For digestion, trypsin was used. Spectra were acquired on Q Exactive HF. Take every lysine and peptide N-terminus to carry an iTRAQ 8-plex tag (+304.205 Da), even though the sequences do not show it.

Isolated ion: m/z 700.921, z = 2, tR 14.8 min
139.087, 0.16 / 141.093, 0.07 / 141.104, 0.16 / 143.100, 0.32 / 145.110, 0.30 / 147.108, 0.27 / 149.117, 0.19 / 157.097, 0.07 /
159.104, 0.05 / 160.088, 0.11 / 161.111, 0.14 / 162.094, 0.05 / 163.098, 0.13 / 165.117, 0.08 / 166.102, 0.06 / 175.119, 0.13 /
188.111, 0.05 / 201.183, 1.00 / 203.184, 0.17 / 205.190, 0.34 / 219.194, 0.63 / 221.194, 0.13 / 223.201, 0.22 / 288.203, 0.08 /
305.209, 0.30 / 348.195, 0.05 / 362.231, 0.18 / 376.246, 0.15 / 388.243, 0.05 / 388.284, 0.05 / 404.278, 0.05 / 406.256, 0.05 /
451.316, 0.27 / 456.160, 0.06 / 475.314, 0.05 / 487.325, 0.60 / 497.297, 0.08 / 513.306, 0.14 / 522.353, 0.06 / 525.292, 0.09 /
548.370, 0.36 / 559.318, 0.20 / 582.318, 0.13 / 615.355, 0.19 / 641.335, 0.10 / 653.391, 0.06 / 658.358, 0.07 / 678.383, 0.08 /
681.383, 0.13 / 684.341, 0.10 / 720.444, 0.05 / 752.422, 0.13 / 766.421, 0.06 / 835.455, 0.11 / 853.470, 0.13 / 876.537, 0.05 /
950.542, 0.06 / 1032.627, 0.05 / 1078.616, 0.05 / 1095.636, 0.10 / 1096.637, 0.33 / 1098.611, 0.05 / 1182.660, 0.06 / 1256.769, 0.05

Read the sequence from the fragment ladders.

Neutral precursor mass: 1399.827 Da, from m/z 700.921 at charge 2+.

The y ions, taken from the C-terminus, build up from water plus a proton (19.018):
y1 451.316: +432.298 = K(+304.21)
y2 548.370: +97.054 = P
y4 720.444: +172.074 = a gap that may be A + T (this step gives no order)
y ion 876.537: +156.093 = a gap that may be R, or G + V (this step gives no order)
Remainder from the last y ion to MH+: 524.30 = a gap that may be G + Y, after taking off the terminal +304.21 (this step gives no order)

b-ion ladder, read starting at the N-terminus, from a single proton (1.007):
b1 362.231: +361.224 = G with the terminal +304.21
b2 525.292: +163.061 = Y
b3 582.318: +57.026 = G
b4 681.383: +99.065 = V
b5 752.422: +71.039 = A
b6 853.470: +101.048 = T
What remains between the final b ion and the whole peptide (MH+, less water)? 529.35 = a gap that may be K(+304.21) + P (this step gives no order)

The matched sequence, GYGVATPK, has a theoretical mass of 1399.828 Da.

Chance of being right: 99%
Ion assignments: 305.21 [cleaved tag] | 362.23 [b1] | 451.32 [y1] | 497.30 [a2] | 525.29 [b2] | 548.37 [y2] | 582.32 [b3] | 653.39 [a4] | 681.38 [b4] | 720.44 [y4] | 752.42 [b5] | 835.46 [b6-H2O] | 853.47 [b6] | 876.54 [y6]